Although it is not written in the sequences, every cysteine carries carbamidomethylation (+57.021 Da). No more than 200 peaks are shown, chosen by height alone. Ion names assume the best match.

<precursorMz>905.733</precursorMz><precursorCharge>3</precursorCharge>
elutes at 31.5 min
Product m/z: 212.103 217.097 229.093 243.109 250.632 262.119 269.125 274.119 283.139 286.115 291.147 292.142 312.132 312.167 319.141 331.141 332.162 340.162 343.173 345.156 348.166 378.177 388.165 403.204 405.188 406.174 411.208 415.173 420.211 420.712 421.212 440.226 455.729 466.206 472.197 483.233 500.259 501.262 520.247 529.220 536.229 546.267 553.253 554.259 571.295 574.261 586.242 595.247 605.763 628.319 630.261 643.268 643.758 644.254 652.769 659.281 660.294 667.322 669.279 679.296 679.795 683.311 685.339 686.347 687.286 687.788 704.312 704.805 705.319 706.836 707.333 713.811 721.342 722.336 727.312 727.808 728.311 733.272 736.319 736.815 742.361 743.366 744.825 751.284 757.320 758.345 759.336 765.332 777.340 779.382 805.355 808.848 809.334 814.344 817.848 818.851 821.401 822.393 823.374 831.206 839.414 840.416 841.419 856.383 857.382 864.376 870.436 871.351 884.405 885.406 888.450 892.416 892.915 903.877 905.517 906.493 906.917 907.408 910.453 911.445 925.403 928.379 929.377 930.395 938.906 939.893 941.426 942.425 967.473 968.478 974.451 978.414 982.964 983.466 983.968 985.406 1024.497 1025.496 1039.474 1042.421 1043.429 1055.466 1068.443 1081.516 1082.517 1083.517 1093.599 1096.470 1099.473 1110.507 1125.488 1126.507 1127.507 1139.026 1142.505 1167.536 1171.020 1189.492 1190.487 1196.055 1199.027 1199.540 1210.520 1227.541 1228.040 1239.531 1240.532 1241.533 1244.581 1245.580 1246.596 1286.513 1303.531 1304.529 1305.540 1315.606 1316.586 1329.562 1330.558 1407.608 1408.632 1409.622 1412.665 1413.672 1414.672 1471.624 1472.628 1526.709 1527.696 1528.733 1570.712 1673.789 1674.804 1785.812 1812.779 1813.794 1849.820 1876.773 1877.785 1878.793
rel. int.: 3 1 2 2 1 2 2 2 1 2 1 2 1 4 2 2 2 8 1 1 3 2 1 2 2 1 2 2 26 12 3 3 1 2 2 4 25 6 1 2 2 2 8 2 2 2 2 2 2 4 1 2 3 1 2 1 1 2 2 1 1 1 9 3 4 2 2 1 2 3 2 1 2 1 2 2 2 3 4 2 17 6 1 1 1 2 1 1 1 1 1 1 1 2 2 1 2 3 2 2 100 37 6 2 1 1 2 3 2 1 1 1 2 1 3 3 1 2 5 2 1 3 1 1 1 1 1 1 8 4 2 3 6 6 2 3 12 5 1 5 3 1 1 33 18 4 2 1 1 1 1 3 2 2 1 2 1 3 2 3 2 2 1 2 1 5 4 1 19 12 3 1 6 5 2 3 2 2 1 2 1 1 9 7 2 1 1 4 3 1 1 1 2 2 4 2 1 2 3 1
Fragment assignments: [(403.204, "y5"), (500.259, "y6 +P"), (250.632, "y6^2"), (571.295, "y7 +A"), (628.319, "y8 +G"), (685.339, "y9 +G"), (343.173, "y9^2"), (742.361, "y10 +G"), (839.414, "y11 +P"), (420.211, "y11^2"), (910.453, "y12 +A"), (455.729, "y12^2"), (967.473, "y13 +G"), (1024.497, "y14 +G"), (1081.516, "y15 +G"), (1244.581, "y16 +Y"), (1315.606, "y17 +A"), (1412.665, "y18 +P"), (706.836, "y18^2"), (1526.709, "y19 +N"), (1673.789, "y20 +F"), (982.964, "y23^2 +PGH"), (1199.027, "y29^2"), (1227.541, "y30^2 +G"), (262.119, "b3 +GGF"), (319.141, "b4 +G"), (751.284, "b10"), (1042.421, "b13 +PGH"), (1189.492, "b14 +F"), (595.247, "b14^2"), (1303.531, "b15 +N"), (1471.624, "b17 +PA"), (736.319, "b17^2"), (817.848, "b18^2 +Y"), (1876.773, "b22"), (938.906, "b22^2"), (483.233, "y6-17"), (822.393, "y11-17"), (974.451, "y23-17^2"), (415.173, "b6-18"), (472.197, "b7-18"), (529.220, "b8-18"), (586.242, "b9-18"), (687.286, "b10-64"), (733.272, "b10-18"), (1125.488, "b14-64"), (1239.531, "b15-64"), (1286.513, "b15-17"), (643.268, "b15-18^2"), (643.758, "b15-17^2"), (727.312, "b17-18^2"), (727.808, "b17-17^2"), (808.848, "b18-18^2"), (809.334, "b18-17^2"), (1812.779, "b22-64"), (930.395, "b22-17^2"), (978.414, "b23-18^2"), (1099.473, "b27-18^2"), (291.147, "a4"), (884.405, "prec-64^3"), (212.103, "int(NP)"), (229.093, "int(GGGG)"), (243.109, "int(GGGA)"), (269.125, "int(PGGG)"), (283.139, "int(NPA)"), (292.142, "int(PGH)"), (332.162, "int(PAY)"), (340.162, "int(PGGGA)"), (553.253, "int(PGHFN)"), (420.712, "y11^2 13C"), (421.212, "y11^2 13C2"), (501.262, "y6 13C"), (554.259, "int(PGHFN) 13C"), (644.254, "b15-17^2 13C"), (686.347, "y9 13C"), (707.333, "y18^2 13C"), (728.311, "b17-17^2 13C"), (736.815, "b17^2 13C"), (743.366, "y10 13C"), (840.416, "y11 13C"), (841.419, "y11 13C2"), (968.478, "y13 13C"), (983.466, "y23^2 13C"), (983.968, "y23^2 13C2"), (1025.496, "y14 13C"), (1043.429, "b13 13C"), (1082.517, "y15 13C"), (1083.517, "y15 13C2"), (1190.487, "b14 13C"), (1228.040, "y30^2 13C"), (1240.532, "b15-64 13C"), (1241.533, "b15-64 13C2"), (1245.580, "y16 13C"), (1304.529, "b15 13C"), (1305.540, "b15 13C2"), (1413.672, "y18 13C"), (1414.672, "y18 13C2"), (1472.628, "b17 13C"), (1674.804, "y20 13C"), (1813.794, "b22-64 13C"), (1877.785, "b22 13C"), (1878.793, "b22 13C2")]
Candidates:
#1 GGFGGGGGGM[Oxidation]PGHFNPAYGGGAPGGGAPGGGGR (high)
PTMs: oxidation on M10; Elemental formula: C115H163N39O37S; Monoisotopic mass: 2714.1793 Da; Matched intensity: 78%; Cleavages seen: 19 of 32; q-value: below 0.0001; Source protein: RRM domain-containing protein (FUG_LOCUS350155, A0A4E9DLV3); Location: 56-88; Taxon: Gibberella zeae; Residues the ladder does not order: G1-F3, G5-M10, P11-H13, G29-R33

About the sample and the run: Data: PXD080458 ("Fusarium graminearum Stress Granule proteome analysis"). The sample is from Fusarium graminearum. Sample conditions: extract: stress granule-enriched fraction. The peptides result from digestion with trypsin. For these measurements the instrument was Q Exactive.